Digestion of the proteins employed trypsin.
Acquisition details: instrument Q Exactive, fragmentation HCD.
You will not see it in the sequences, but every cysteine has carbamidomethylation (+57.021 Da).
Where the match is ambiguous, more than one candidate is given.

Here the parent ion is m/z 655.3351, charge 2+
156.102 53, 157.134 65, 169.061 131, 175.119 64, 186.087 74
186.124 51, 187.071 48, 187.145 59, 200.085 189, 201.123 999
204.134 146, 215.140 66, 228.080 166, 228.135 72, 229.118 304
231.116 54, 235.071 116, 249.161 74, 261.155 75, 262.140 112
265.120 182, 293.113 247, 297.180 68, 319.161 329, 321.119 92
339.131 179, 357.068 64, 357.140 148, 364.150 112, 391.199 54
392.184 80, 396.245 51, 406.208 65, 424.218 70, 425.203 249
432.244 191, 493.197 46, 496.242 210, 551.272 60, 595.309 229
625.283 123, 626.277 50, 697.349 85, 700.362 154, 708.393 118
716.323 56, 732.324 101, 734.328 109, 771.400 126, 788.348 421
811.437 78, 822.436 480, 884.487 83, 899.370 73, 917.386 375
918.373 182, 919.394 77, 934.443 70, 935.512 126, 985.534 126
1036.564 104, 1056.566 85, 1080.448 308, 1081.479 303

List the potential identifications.
EGSTINLYIN[Deamidated]GK - 99%

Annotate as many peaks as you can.
204.13 → y2 +GK
319.16 → y3 +N[Deamidated]
432.24 → y4 +I
595.31 → y5 +Y
708.39 → y6 +L
822.44 → y7 +N
935.51 → y8 +I
1036.56 → y9 +T
187.07 → b2 +EG
186.12 → y2-H2O
169.06 → b2-H2O
357.14 → b4-H2O
697.35 → b7-H2O
391.20 → int. NLY
392.18 → int. YIN[Deamidated]

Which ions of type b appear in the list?
b2.

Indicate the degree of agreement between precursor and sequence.
The error is -0.4 ppm, given a calculated m/z of 655.3353.

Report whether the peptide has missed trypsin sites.
Missed sites: 0.